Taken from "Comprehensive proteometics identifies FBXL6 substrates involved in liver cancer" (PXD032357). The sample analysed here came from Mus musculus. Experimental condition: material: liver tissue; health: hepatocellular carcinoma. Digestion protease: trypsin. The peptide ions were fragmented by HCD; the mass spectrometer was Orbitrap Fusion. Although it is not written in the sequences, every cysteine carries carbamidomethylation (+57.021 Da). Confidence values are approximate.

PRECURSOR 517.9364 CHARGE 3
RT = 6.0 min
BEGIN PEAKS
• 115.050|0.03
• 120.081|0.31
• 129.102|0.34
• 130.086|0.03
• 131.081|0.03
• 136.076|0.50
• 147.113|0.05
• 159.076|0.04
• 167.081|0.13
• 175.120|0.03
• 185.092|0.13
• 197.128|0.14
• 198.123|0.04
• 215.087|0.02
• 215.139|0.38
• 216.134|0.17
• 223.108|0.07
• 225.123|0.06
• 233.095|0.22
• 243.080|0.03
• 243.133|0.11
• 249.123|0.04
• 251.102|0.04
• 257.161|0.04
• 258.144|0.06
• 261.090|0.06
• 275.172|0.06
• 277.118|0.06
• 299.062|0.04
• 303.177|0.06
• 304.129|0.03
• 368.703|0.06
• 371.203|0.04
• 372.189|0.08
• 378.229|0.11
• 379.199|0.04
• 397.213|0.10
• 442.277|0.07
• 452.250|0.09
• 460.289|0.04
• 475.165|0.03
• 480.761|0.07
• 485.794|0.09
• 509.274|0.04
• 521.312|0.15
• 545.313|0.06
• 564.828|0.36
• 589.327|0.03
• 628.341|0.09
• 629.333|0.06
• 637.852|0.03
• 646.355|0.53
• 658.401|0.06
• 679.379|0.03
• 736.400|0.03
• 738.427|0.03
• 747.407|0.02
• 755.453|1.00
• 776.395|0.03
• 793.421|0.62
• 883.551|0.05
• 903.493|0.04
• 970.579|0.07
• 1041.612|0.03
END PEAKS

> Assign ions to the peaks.
175.120 (y1), 303.177 (y3), 545.313 (y4), 658.401 (y5), 755.453 (y6), 378.229 (y6 2+), 883.551 (y7), 442.277 (y7 2+), 970.579 (y8), 485.794 (y8 2+), 1041.612 (y9), 521.312 (y9 2+), 564.828 (y10 2+), 646.355 (y11 2+), 261.090 (b2), 738.427 (y6-NH3), 637.852 (y11-NH3 2+), 243.080 (b2-H2O), 233.095 (a2), 131.081 (internal SA-CO), 159.076 (internal SA), 198.123 (internal SK-H2O), 216.134 (internal SK), 223.108 (internal YS-CO), 251.102 (internal YS), 371.203 (internal K(gg)GA), 136.076 (imm. Y)

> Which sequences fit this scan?
EMYSASKPLK(gg)GAR
Assignment confidence: 99%
Could also be: none found

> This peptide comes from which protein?
Adenosylhomocysteinase (Ahcy, P50247), residues 37 to 49; the same sequence is also encoded elsewhere (other genes: 2).

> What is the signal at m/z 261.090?
The m/z 261.090 peak is b2, meaning the first 2 residues (EM), charge 1+.

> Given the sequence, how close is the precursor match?
Compared with the calculated m/z (517.9364), the error amounts to -0.1 ppm.

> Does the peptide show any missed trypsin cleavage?
Count: 0.